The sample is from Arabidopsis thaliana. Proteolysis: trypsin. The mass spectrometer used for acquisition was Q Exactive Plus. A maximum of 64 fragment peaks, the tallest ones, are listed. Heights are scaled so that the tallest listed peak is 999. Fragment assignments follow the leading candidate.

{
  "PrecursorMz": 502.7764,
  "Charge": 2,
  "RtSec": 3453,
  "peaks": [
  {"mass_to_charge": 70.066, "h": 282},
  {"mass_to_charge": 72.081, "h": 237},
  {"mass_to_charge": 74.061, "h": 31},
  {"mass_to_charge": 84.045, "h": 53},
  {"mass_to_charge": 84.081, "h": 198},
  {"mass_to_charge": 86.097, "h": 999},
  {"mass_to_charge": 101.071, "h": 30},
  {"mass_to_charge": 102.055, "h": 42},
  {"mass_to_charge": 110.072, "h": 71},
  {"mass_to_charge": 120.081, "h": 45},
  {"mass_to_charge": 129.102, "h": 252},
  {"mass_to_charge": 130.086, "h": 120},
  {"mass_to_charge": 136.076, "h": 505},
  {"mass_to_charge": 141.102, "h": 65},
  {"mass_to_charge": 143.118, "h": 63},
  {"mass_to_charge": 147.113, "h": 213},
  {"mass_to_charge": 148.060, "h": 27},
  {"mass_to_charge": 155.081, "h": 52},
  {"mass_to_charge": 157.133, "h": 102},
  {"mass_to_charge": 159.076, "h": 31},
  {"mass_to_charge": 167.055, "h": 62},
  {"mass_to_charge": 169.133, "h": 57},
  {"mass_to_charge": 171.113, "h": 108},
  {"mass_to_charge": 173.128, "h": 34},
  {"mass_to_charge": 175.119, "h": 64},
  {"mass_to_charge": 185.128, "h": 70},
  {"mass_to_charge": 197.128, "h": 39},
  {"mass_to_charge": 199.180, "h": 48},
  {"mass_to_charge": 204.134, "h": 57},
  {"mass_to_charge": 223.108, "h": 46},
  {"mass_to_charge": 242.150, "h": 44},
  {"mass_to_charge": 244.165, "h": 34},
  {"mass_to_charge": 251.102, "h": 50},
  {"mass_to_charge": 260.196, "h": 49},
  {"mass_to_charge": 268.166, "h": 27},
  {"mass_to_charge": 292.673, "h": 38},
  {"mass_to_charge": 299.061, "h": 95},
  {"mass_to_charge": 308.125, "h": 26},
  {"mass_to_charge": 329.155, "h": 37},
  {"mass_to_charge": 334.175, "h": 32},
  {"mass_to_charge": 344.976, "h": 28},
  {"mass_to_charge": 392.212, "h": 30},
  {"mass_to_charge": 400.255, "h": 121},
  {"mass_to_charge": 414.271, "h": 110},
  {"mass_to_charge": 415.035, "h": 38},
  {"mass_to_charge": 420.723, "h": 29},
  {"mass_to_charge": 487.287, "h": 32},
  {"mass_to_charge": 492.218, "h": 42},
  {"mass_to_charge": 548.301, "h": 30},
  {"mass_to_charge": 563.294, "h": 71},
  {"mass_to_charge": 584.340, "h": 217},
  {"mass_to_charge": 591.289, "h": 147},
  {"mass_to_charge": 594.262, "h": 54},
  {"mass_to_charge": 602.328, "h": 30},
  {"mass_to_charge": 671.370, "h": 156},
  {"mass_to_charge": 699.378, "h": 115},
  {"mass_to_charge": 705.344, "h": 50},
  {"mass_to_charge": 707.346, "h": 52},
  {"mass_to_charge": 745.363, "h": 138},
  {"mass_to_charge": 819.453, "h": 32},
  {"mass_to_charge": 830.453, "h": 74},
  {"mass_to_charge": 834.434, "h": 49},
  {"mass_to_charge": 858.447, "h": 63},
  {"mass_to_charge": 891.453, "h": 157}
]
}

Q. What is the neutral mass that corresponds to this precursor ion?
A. 1003.538 Da, where the mass equals 2 times (m/z − 1.00728).

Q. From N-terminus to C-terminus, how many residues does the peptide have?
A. Number of residues: 10.

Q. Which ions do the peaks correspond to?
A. y1 (147.113), y2 (204.134), y4 (400.255), y5 (487.287), y6 (584.340), y6++ (292.673), y7 (671.370), y8 (834.434), y9 (891.453), b2 (171.113), b3 (334.175), y1-H2O (129.102), y1-NH3 (130.086), a2 (143.118), int(PV-CO) (169.133), int(PV) (197.128), int(YS-CO) (223.108), int(YS) (251.102), int(GYS) (308.125), imm. P (70.066), imm. V (72.081), imm. K-NH3 (84.081), imm. L/I (86.097), imm. Y (136.076)

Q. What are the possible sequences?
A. LGYSPSPVGK
Reliability: 99%

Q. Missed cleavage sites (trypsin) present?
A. Zero.

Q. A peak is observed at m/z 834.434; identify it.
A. The annotation at m/z 834.434 is y8, which stands for the last 8 residues (YSPSPVGK), charge 1+.